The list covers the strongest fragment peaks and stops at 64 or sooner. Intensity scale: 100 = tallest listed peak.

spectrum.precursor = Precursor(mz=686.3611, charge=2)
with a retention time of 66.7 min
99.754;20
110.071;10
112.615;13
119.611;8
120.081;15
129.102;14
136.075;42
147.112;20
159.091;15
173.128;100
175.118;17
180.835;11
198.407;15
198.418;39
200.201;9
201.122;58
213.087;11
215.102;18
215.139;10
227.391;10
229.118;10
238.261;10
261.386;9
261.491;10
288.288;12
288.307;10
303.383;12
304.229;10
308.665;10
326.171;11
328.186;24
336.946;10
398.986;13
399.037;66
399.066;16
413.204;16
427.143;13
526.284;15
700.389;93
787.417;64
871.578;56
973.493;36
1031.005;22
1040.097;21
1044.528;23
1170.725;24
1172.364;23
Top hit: VDLAWSPDLIDK (prob. 99%)
Chemical formula: C63H98N14O20 | Theoretical neutral mass: 1370.7082 Da | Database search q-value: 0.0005 | Protein: Anion exchange protein (G4VMR3) | Protein positions: 731-742 | Organism: Schistosoma mansoni | Measured neutral mass: 1370.708 Da | Residues whose order the peaks leave open: V1-D2, P7-D11
Fragment ions:
mz,ion
129.102,y(1)-18
147.112,y(1)
159.091,immonium W
215.102,b(2)
326.171,int. PDL
328.186,b(3)
413.204,int. SPDL
700.389,y(6)
787.417,y(7)
973.493,y(8)
1044.528,y(9)

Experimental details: Species sampled: Schistosoma mansoni. Sample details: material: esophageal fragment of adult worm; time: adult, 45 days after mouse infection. Digested with trypsin. Instrument used: Q Exactive HF.